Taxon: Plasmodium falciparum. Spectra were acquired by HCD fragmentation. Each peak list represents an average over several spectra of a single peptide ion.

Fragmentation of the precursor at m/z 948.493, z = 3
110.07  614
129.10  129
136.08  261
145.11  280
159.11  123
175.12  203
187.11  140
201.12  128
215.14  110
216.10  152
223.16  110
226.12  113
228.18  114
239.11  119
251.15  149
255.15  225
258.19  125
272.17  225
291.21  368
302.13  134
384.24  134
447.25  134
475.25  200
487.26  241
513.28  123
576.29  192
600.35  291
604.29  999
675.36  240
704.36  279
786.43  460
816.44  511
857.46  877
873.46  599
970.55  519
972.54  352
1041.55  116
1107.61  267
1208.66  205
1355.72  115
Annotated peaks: y1 +R (175.12); y2 +P (272.17); y4 +NT (487.26); y5 +I (600.35); y6 +W (786.43); y7 +A (857.46); y8 +L (970.55); y9 +H (1107.61); y10 +T (1208.66); y11 +F (1355.72); b1 +[iTRAQ4plex]-L (258.19); b3 +GC[Carbamidomethyl] (475.25); b4 +E (604.29); b6 +VL (816.44); b7 +G (873.46); b8 +V (972.54); y2-NH3 (255.15); b9-H2O (1041.55); a3 (447.25); a4 (576.29); int. VS-CO (159.11); int. VS (187.11); int. SQ (216.10); int. HL-CO (223.16); int. TH (239.11); int. HL (251.15); int. SVD (302.13); imm H (110.07); cleaved tag (145.11)
Interpretation: [iTRAQ4plex]-LGC[Carbamidomethyl]EVLGVSVDSQFTHLAWINTPR
Probability: 99%
Could also be: none close
Matched intensity: 81%; Bond coverage: 16 of 23; Order taken from the database: G2-C3, V5-L6, S9-Q13, N21-T22